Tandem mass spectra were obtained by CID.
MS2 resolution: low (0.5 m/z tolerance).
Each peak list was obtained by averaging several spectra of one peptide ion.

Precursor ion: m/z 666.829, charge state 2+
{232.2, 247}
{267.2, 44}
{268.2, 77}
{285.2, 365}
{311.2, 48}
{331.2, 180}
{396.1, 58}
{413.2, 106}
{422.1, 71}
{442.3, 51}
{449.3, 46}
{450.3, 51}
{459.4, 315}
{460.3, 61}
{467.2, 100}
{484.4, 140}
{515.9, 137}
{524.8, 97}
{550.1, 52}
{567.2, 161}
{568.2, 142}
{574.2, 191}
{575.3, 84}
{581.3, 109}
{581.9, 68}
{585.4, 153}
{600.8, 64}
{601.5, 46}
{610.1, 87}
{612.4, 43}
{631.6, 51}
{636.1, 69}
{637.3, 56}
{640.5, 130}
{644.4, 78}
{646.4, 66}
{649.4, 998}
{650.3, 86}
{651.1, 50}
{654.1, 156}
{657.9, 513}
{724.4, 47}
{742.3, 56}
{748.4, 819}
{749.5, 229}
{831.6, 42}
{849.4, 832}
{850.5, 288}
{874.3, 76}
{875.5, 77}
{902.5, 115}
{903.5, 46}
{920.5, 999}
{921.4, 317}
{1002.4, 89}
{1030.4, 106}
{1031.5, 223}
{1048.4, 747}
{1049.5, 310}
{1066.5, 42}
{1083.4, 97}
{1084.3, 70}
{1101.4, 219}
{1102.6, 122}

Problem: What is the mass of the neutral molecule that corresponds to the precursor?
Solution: 1331.643 Da, found by subtracting 1.00728 from the m/z and multiplying the difference by 2.

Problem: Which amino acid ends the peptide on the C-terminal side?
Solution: R (arginine).

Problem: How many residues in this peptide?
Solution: Its length is 13 residues.

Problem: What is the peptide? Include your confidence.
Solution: NGLQATSSDQVGR
Chance of being right: 0.99

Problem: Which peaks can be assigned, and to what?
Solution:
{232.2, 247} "y2"
{267.2, 44} "b3-H2O"
{268.2, 77} "b3-NH3"
{285.2, 365} "b3"
{311.2, 48} "unknown"
{331.2, 180} "y3"
{396.1, 58} "b4-NH3"
{413.2, 106} "b4"
{422.1, 71} "unknown"
{442.3, 51} "y4-NH3"
{449.3, 46} "unknown"
{450.3, 51} "unknown"
{459.4, 315} "y4"
{460.3, 61} "y4 M+1"
{467.2, 100} "b5-NH3"
{484.4, 140} "b5"
{515.9, 137} "y10-H2O 2+"
{524.8, 97} "y10 2+"
{550.1, 52} "unknown"
{567.2, 161} "b6-H2O"
{568.2, 142} "unknown"
{574.2, 191} "y5"
{575.3, 84} "y5 M+1"
{581.3, 109} "y11 2+"
{581.9, 68} "unknown"
{585.4, 153} "b6"
{600.8, 64} "unknown"
{601.5, 46} "unknown"
{610.1, 87} "y12 2+"
{612.4, 43} "unknown"
{631.6, 51} "unknown"
{636.1, 69} "unknown"
{637.3, 56} "unknown"
{640.5, 130} "unknown"
{644.4, 78} "unknown"
{646.4, 66} "unknown"
{649.4, 998} "unknown"
{650.3, 86} "unknown"
{651.1, 50} "unknown"
{654.1, 156} "unknown"
{657.9, 513} "p-H2O 2+"
{724.4, 47} "unknown"
{742.3, 56} "b8-NH3"
{748.4, 819} "y7"
{749.5, 229} "y7 M+1"
{831.6, 42} "unknown"
{849.4, 832} "y8"
{850.5, 288} "y8 M+1"
{874.3, 76} "b9"
{875.5, 77} "unknown"
{902.5, 115} "y9-H2O"
{903.5, 46} "unknown"
{920.5, 999} "y9"
{921.4, 317} "y9 M+1"
{1002.4, 89} "b10"
{1030.4, 106} "unknown"
{1031.5, 223} "y10-NH3"
{1048.4, 747} "y10"
{1049.5, 310} "y10 M+1"
{1066.5, 42} "unknown"
{1083.4, 97} "b11-H2O"
{1084.3, 70} "b11-H2O M+1"
{1101.4, 219} "b11"
{1102.6, 122} "b11 M+1"